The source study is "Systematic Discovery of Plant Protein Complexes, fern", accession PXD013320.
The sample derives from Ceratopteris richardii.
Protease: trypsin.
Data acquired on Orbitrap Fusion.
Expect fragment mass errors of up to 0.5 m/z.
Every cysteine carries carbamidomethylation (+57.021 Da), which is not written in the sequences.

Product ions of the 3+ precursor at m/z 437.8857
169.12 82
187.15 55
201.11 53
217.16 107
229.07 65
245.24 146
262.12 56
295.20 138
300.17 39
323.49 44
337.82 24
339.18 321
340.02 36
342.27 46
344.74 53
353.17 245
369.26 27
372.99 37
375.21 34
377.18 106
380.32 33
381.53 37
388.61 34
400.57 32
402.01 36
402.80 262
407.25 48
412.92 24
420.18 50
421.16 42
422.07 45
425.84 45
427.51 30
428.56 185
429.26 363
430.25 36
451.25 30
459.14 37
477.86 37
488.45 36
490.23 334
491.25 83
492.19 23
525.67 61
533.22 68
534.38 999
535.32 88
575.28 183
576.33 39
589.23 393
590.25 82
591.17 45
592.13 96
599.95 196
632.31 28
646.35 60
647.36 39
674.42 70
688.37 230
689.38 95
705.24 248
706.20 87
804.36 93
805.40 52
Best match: EDEHVIVLDDK
How sure: confident, 98%
Modifications: none
Molecular formula: C56H90N14O22
Theoretical neutral mass: 1310.6354 Da
Share of listed intensity explained: 51%
Backbone bonds with an ion: 6 of 10
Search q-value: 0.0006
Source protein: Protein disulfide-isomerase (KP509_01G011100, A0A8T2VI33)
Protein positions: 30-40
Ions assigned: 262.12 y2 +DK, 377.18 y3 +D, 490.23 y4 +L, 589.23 y5 +V, 295.20 y5^2, 534.38 y9^2, 592.13 y10^2 +D, 705.24 b6-H2O, 353.17 b6-H2O^2, 804.36 b7-H2O, 402.80 b7-H2O^2, 217.16 a2, 245.24 b2 or y2-NH3, 491.25 y4 M+1, 590.25 y5 M+1, 706.20 b6-H2O M+1, 805.40 b7-H2O M+1